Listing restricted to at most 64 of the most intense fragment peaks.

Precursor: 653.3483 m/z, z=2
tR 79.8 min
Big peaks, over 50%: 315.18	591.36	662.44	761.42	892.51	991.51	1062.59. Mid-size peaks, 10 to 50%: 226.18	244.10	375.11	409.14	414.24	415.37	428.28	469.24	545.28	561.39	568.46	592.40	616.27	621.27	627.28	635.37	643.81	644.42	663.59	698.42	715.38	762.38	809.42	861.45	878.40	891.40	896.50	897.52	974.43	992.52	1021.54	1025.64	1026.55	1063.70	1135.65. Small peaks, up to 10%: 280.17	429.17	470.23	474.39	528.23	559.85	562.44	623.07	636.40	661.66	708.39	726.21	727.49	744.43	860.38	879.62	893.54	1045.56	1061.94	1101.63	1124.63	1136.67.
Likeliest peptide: AVNEMVAYIAPK (99%)
Modified residues: none | Molecular formula: C59H96N14O17S | Explained intensity: 72% | Backbone bonds with an ion: 9 of 11 | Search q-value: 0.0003 | Residues the ladder does not order: A1-V2, P11-K12
Marked peaks: 991.51 (b9), 315.18 (y3), 761.42 (y7), 591.36 (y5), 662.44 (y6), 892.51 (y8), 1062.59 (b10), 244.10 (y2), 715.38 (b7), 414.24 (b4), 545.28 (b5), 992.52 (b9 isotope), 1135.65 (y10), 1063.70 (b10 isotope), 568.46 (y10++), 878.40 (b8), 627.28 (b6-NH3), 698.42 (b7-NH3), 762.38 (y7 isotope), 974.43 (b9-NH3), 663.59 (y6 isotope), 428.28 (y4), 1021.54 (y9), 861.45 (b8-NH3), 592.40 (y5 isotope), 415.37 (b4 isotope), 226.18 (y2-H2O), 893.54 (y8 isotope), 1136.67 (y10 isotope), 744.43 (y7-NH3), 860.38 (b8-H2O), 528.23 (b5-NH3), 1045.56 (b10-NH3)

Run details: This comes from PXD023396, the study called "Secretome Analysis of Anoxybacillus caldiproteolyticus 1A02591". The sample analysed here came from Thermaerobacillus caldiproteolyticus. Conditions of this sample: strain: 1A02591; material: culture supernatant (secretome); medium: casein medium (0.3% casein, 0.2% yeast extract, artificial seawater, pH 7.5); time: 12 h growth at 55°C; extract: TCA/acetone precipitated proteins, trypsin digest; genome: JAEILW000000000. Proteins were digested with trypsin. MS/MS on LTQ Orbitrap Elite, fragmentation by CID. Fragments were measured at unit resolution, so match them within 0.5 m/z.